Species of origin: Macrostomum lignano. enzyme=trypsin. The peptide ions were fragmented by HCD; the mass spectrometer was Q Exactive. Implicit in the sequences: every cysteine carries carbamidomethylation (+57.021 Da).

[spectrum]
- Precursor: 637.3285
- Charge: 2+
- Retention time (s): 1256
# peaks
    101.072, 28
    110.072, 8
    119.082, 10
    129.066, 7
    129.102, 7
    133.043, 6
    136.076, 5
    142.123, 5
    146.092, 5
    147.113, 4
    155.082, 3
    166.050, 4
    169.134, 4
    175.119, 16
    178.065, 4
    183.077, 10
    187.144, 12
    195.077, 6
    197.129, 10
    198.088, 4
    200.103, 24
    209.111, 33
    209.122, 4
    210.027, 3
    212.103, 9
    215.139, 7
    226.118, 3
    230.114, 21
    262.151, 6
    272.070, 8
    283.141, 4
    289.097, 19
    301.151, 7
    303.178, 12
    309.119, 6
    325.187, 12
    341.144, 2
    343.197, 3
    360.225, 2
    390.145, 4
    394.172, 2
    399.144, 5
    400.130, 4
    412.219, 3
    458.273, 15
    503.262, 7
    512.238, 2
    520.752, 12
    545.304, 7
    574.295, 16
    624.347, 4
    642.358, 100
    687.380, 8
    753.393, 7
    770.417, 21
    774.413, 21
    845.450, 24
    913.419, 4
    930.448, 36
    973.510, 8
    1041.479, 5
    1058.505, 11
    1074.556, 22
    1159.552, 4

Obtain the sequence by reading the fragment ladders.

Converting the precursor at m/z 637.3285 (2+) to neutral mass gives 1272.642 Da.

y ladder, read from the C-terminal end, beginning with water plus a proton (19.018):
y1 175.119: +156.101 = R
y2 303.178: +128.059 = Q
y4 503.262: +200.084 = a mass that would fit A + E
y5 574.295: +71.033 = A
y6 687.380: +113.085 = L/I
y7 774.413: +87.033 = S
y8 845.450: +71.037 = A
y9 973.510: +128.060 = Q
y10 1074.556: +101.046 = T
Gap between the last y ion and the whole peptide (MH+): 199.09 = a mass that would fit A + Q

Here is the b series, read from the N-terminus and starting from a proton (1.007):
b2 200.103: +199.096 = a mass that would fit A + Q
b3 301.151: +101.048 = T

Together the steps give [gap 199.096]TQASLA[gap 200.084]QR, with each open stretch written as its mass. L stands for leucine or isoleucine, which have the same mass.

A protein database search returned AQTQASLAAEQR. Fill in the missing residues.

The gap of 199.096 is AQ, calculated 199.096.
The gap of 200.084 is AE, calculated 200.080.
Peptide mass: 1272.642 Da (calculated).

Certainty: 0.99
Peaks accounted for: imm(Q) = 101.072, y1 = 175.119, b2-NH3 = 183.077, b2 = 200.103, b3-H2O = 283.141, b3 = 301.151, y2 = 303.178, y4 = 503.262, y5 = 574.295, y6 = 687.380, b8-H2O = 753.393, y7 = 774.413, y8 = 845.450, y9 = 973.510, y10 = 1074.556
Apparently also in the isolation window: ITQCQPSPVSR (2+), giving b2 = 215.139, y2 = 262.151, b3 = 343.197, y4 = 458.273, y5 = 545.304, y6 = 642.358, y7 = 770.417, y8 = 930.448, y9 = 1058.505, y10 = 1159.552